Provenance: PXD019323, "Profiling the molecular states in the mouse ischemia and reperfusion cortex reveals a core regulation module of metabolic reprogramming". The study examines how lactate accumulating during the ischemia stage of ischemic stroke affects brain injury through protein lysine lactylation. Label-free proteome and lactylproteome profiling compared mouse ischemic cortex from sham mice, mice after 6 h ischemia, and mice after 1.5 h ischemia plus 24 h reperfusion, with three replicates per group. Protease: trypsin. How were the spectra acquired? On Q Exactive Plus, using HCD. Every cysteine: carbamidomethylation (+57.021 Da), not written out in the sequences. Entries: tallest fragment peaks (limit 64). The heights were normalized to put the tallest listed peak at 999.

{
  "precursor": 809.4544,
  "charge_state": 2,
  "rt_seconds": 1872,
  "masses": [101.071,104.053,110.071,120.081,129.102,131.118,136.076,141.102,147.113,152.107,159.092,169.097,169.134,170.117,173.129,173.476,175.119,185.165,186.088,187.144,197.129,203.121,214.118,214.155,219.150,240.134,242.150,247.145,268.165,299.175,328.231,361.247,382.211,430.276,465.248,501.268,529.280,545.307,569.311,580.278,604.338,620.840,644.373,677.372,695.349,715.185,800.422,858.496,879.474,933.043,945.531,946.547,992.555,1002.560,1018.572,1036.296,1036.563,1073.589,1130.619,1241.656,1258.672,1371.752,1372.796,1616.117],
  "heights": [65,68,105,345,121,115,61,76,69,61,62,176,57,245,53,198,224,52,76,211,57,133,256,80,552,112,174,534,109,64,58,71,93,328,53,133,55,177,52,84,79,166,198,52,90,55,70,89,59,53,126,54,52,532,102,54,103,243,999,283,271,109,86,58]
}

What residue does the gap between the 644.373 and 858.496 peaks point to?
Between the peaks lies a gap of 214.123, matching lysine (K) with hydroxyisobutyrylation, for which the residue mass is 214.132.

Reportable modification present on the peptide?
Yes (hydroxyisobutyrylation on K9).

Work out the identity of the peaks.
101.071 immonium Q, 120.081 immonium F, 175.119 y1, 186.088 QG internal, 214.155 IQ-CO internal, 219.150 a2, 242.150 IQ internal, 247.145 b2, 430.276 y4, 545.307 b5, 620.840 y12-H2O²⁺, 644.373 y6, 677.372 y13-H2O²⁺, 858.496 y7, 945.531 y8, 1002.560 y9, 1073.589 b10, 1130.619 y11, 1241.656 b12-H2O, 1258.672 y12, 1371.752 y13

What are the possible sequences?
FVIQGAGSK[+86.0368]VDAAIR
Certainty: highly likely, 90%